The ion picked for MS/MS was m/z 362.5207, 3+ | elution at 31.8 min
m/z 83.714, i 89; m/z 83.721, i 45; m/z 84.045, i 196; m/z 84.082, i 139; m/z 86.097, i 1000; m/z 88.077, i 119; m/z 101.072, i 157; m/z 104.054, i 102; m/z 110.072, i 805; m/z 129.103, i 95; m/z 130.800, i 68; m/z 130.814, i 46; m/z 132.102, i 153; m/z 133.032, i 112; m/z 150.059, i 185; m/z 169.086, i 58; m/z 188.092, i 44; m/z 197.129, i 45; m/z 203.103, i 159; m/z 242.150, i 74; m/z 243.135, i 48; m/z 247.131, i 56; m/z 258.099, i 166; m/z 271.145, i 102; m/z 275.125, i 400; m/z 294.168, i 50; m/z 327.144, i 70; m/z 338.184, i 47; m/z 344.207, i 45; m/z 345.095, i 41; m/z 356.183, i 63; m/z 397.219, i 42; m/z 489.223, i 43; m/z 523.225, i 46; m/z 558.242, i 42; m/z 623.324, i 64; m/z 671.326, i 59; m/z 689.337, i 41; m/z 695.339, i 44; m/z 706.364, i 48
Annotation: 84.045 is imm. Q-NH3, 86.097 is imm. L/I, 101.072 is imm. Q, 110.072 is imm. H, 132.102 is y1, 242.150 is y2-H2O, 243.135 is y2-NH3, 247.131 is a2, 275.125 is b2, 338.184 is int SLH, 356.183 is b3-H2O, 397.219 is y3, 489.223 is b4, 558.242 is b5-H2O, 671.326 is b6-H2O, 689.337 is b6, 695.339 is y6-NH3
Candidate sequences:
1. HHVDSLHQL, 0.99
PTMs: none | Chemical formula: C47H72N16O14 | Monoisotopic mass: 1084.5414 Da | Backbone bonds with an ion: 4 of 8 | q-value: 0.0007 | From protein: Ganglioside-induced differentiation-associated protein 2 (GDAP2, Q9NXN4) | Species: Homo sapiens | Observed mass: 1084.540 Da

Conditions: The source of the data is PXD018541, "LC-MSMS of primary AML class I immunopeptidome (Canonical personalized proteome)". Species: Homo sapiens. Recorded for this sample: material: leukemic blasts; clinical group: acute myeloid leukemia; extract: MHC class I peptides. Enzyme: none (no digestion step). Measurements were performed with Q Exactive HF as the instrument.